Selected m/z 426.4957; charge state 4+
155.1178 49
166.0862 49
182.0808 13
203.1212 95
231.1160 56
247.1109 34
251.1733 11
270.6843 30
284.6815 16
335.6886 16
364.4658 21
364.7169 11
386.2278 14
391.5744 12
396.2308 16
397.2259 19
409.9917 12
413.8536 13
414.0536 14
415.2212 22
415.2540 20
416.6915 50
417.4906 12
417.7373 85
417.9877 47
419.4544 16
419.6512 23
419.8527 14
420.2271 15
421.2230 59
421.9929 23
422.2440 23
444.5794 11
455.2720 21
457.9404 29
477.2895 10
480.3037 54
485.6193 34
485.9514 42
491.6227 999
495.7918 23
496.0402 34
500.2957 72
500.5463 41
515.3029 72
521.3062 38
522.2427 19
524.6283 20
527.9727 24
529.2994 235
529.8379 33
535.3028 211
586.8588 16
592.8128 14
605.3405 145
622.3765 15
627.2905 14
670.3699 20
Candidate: VMTQANVSRSKAVKAL (prob. 99%)
PTMs: none | Chemical formula: C72H131N23O22S | Calculated monoisotopic mass: 1701.9560 Da | Explained intensity: 52% | Bond coverage: 9 of 15 | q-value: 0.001 | Stretches of unproven order: S8-K11, A12-A15
Explained peaks: {"y14³⁺": 491.6227, "y15³⁺": 535.3028, "a2": 203.1212, "b2": 231.1160, "y9²⁺": 480.3037, "y10²⁺": 529.8379, "y13³⁺": 457.9404, "p-H2O⁴⁺": 421.9929, "p-NH3⁴⁺": 422.2440, "b15³⁺": 524.6283, "y12³⁺": 415.2540, "y11²⁺": 586.8588, "y12²⁺": 622.3765, "b11-H2O²⁺": 592.8128, "b6-H2O": 627.2905, "y11³⁺": 391.5744, "y5²⁺": 251.1733}

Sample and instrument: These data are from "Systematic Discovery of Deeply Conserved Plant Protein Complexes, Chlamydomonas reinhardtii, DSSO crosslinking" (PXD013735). organism=Chlamydomonas reinhardtii. Experimental condition: run type: fraction series; strain: UTEX 90; material: whole-cell native extract; treatment: DSSO crosslinking (0.5 mM, 1 hour); extract: size exclusion chromatography fraction of native extract; fraction: SEC fraction 15. The digestion used chymotrypsin. MS/MS on Orbitrap Fusion Lumos, fragmentation by CID.